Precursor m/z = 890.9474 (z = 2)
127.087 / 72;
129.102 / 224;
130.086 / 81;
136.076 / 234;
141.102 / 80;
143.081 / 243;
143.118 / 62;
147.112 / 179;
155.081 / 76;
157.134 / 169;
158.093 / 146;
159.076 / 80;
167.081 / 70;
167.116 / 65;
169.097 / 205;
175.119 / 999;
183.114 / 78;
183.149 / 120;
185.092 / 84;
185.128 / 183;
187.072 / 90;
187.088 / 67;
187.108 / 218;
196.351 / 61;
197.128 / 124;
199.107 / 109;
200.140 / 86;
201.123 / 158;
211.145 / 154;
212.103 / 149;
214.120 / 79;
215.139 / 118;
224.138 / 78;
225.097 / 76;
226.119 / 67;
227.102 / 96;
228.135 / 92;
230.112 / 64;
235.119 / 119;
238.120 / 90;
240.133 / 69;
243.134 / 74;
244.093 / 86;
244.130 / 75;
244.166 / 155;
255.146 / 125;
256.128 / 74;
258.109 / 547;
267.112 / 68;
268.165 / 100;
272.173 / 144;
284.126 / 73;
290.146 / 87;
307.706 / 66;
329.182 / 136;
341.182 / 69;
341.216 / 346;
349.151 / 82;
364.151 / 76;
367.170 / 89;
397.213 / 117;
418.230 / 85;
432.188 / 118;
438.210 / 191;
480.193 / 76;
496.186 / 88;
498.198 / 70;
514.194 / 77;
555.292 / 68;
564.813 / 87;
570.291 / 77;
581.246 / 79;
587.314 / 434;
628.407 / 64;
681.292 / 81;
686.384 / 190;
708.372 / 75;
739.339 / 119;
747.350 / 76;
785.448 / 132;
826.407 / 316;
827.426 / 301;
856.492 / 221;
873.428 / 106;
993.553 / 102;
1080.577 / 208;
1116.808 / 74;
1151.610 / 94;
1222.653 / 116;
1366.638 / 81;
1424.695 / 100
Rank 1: AADVSDAASHAVVPLSDR
Posterior probability: 99%
Could also be: none
Calculated monoisotopic mass: 1779.8751 Da
Precursor mass error: +2.9 ppm
Bond coverage: 13 of 17
Protein's organism: Chlamydomonas reinhardtii
Fragment matches:
m/z 143.081: b2+
m/z 158.093: y1-NH3+
m/z 175.119: y1+
m/z 230.112: a3+
m/z 258.109: b3+
m/z 290.146: y2+
m/z 367.170: int AASH
m/z 570.291: y5-NH3+
m/z 587.314: y5+
m/z 686.384: y6+
m/z 785.448: y7+
m/z 856.492: y8+
m/z 993.553: y9+
m/z 1080.577: y10+
m/z 1151.610: y11+
m/z 1222.653: y12+
m/z 1424.695: y14+

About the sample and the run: Organism: Chlamydomonas reinhardtii. Sample conditions: strain: M32; genotype: wild type; material: isolated cilia. Digested with trypsin. Spectra were acquired by HCD fragmentation; the instrument was Q Exactive HF.